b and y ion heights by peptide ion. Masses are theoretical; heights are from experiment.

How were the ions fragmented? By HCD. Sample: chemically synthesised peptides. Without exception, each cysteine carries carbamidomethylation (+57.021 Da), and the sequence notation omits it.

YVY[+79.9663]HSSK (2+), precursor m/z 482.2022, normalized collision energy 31
<pre>
147.113 | 16 [y1+]
234.145 | 9 [y2+]
263.139 | 21 [b2+]
321.177 | 8 [y3+]
400.671 | 29 [y6++]
458.236 | 7 [y4+]
701.265 | 100 [y5+]
800.334 | 42 [y6+]
</pre>

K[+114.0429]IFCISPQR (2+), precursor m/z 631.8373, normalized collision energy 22
<pre>
175.119 | 6 [y1+]
303.178 | 1 [y2+]
356.229 | 40 [b2+]
400.230 | 24 [y3+]
454.226 | 2 [y7++]
487.262 | 41 [y4+]
503.298 | 18 [b3+]
600.346 | 14 [y5+]
663.328 | 8 [b4+]
760.377 | 27 [y6+]
776.412 | 24 [b5+]
863.444 | 14 [b6+]
907.445 | 100 [y7+]
1020.530 | 7 [y8+]
1088.556 | 3 [b8+]
</pre>

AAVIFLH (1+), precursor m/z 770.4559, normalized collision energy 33
<pre>
143.081 | 5 [b2+]
156.077 | 100 [y1+]
242.150 | 67 [b3+]
269.161 | 50 [y2+]
355.234 | 61 [b4+]
416.229 | 41 [y3+]
502.302 | 47 [b5+]
529.313 | 15 [y4+]
615.386 | 8 [b6+]
</pre>

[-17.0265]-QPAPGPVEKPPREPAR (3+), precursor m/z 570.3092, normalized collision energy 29
<pre>
175.119 | 7 [y1+]
209.092 | 13 [b2+]
343.209 | 7 [y3+]
377.182 | 7 [b4+]
411.733 | 37 [y7++]
434.203 | 17 [b5+]
472.251 | 3 [y4+]
475.780 | 40 [y8++]
540.301 | 33 [y9++]
589.836 | 13 [y10++]
630.325 | 7 [b7+]
638.362 | 100 [y11++]
666.873 | 90 [y12++]
715.399 | 63 [y13++]
750.918 | 37 [y14++]
</pre>

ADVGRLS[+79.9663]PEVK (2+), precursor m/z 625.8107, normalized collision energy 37
<pre>
147.113 | 100 [y1+]
187.071 | 17 [b2+]
246.181 | 91 [y2+]
286.140 | 4 [b3+]
375.224 | 3 [y3+]
454.734 | 3 [y7++]
472.277 | 40 [y4+]
499.262 | 26 [b5+]
532.779 | 7 [y9++]
612.346 | 12 [b6+]
908.460 | 41 [y7+]
1005.440 | 18 [b9+]
</pre>

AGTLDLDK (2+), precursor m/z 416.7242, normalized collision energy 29
<pre>
129.066 | 26 [b2+]
147.113 | 38 [y1+]
230.114 | 14 [b3+]
262.140 | 41 [y2+]
302.171 | 9 [y5++]
352.695 | 2 [y6++]
375.224 | 33 [y3+]
458.225 | 2 [b5+]
490.251 | 100 [y4+]
603.335 | 78 [y5+]
704.383 | 46 [y6+]
761.404 | 72 [y7+]
</pre>